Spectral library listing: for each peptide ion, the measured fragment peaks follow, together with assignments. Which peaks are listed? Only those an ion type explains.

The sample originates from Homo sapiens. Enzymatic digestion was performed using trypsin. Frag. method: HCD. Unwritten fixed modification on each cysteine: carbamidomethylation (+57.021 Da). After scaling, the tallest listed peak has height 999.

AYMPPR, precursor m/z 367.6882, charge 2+
136.076	865	Y immonium
175.120	411	y1+
207.114	946	a2+
235.107	283	b2+
255.145	59	y2-NH3+
272.173	132	y2+
351.215	91	y3-H2O+
352.198	105	y3-NH3+
483.238	40	y4-NH3+
500.267	999	y4+
663.334	71	y5+
ID confidence: strong

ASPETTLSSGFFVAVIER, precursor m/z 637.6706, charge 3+
120.081	999	F immonium
131.082	40	a2+
159.077	47	b2+
175.119	56	y1+
215.139	38	internal-TL
227.103	51	internal-PE
304.161	50	y2+
417.246	339	y3+
516.315	511	y4+
519.290	32	y9++
587.352	906	y5+
682.342	29	b7-H2O+
686.421	499	y6+
833.489	295	y7+
931.434	47	b10+
980.556	50	y8+
1037.577	105	y9+
1124.611	32	y10+
ID confidence: very strong

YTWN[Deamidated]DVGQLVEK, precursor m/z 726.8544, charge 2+
129.102	209	y1-H2O+
130.087	87	y1-NH3+
136.076	702	Y immonium
147.113	130	y1+
159.092	999	W immonium
186.088	72	internal-GQ
213.160	52	internal-LV
237.124	477	a2+
242.151	56	internal-QL
258.145	148	y2-H2O+
260.140	123	internal-TW-CO
265.118	160	b2+
276.156	143	y2+
285.157	64	internal-VGQ
288.136	82	internal-TW
299.172	112	internal-GQL
330.130	63	internal-N[Deamidated]DV
375.224	154	y3+
398.242	53	internal-VGQL
400.184	51	internal-DVGQ
417.140	90	internal-WN[Deamidated]D
488.308	141	y4+
673.388	417	y6+
772.457	158	y7+
887.485	135	y8+
1002.509	387	y9+
1188.593	160	y10+
ID confidence: very strong

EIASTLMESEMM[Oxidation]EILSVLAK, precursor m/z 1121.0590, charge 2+
129.102	366	y1-H2O+
130.086	172	y1-NH3+
147.113	438	y1+
215.139	663	a2+
218.150	525	y2+
243.133	529	b2+
296.160	431	b3-H2O+
314.170	318	b3+
331.233	999	y3+
383.192	187	b4-H2O+
430.302	373	y4+
484.239	599	b5-H2O+
502.250	321	b5+
517.334	964	y5+
597.328	518	b6-H2O+
630.418	745	y6+
728.364	205	b7-H2O+
743.504	287	y7+
872.546	211	y8+
1019.581	269	y9+
1086.628	237	y10-CH4SO+
1150.619	480	y10+
1279.662	361	y11+
1302.697	324	y12-CH4SO+
1366.695	809	y12+
1431.741	281	y13-CH4SO+
1495.734	600	y13+
1562.781	248	y14-CH4SO+
1626.781	485	y14+
ID confidence: very strong